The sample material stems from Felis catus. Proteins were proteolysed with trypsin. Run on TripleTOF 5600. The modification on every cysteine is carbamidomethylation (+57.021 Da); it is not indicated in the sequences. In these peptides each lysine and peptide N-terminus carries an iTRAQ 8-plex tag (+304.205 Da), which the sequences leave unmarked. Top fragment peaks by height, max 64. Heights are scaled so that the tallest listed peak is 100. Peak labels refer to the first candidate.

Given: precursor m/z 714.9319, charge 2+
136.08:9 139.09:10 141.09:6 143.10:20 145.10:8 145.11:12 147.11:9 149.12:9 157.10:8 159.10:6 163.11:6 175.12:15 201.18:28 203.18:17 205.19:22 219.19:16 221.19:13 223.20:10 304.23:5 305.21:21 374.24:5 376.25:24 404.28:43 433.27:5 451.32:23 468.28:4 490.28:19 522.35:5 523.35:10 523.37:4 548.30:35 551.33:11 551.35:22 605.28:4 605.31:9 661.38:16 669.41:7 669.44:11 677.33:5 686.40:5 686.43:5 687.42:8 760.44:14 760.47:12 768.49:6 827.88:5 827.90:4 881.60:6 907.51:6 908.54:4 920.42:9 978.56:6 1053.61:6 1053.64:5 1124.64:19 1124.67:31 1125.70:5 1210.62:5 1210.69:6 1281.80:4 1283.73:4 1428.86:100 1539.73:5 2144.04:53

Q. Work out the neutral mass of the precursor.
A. The calculation (m/z − 1.00728) × 2 returns 1427.849 Da.

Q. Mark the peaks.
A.
y1 451.32
y2 522.35
y3 669.44
y4 768.49
y7 1053.64
b1 376.25
b2 433.27
b3 548.30
b4 661.38
b5 760.44
b6 907.51
b7 978.56
y6-NH3++ 490.28
prec 1428.86
tag ion 305.21

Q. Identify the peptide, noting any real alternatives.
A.
#1 AGDLVFAK (confidence 0.99)

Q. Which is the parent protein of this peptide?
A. PWWP domain-containing protein (HDGFL3, A0ABI7ZYB6), residues 11 to 18.

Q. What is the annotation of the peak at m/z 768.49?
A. Ion y4 is the peak at m/z 768.49: the last 4 residues (VFAK), charge 1+.

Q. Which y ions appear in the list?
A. y1, y2, y3, y4 and y7.

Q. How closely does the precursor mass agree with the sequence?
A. Calc. m/z 714.9372, error -7.4 ppm.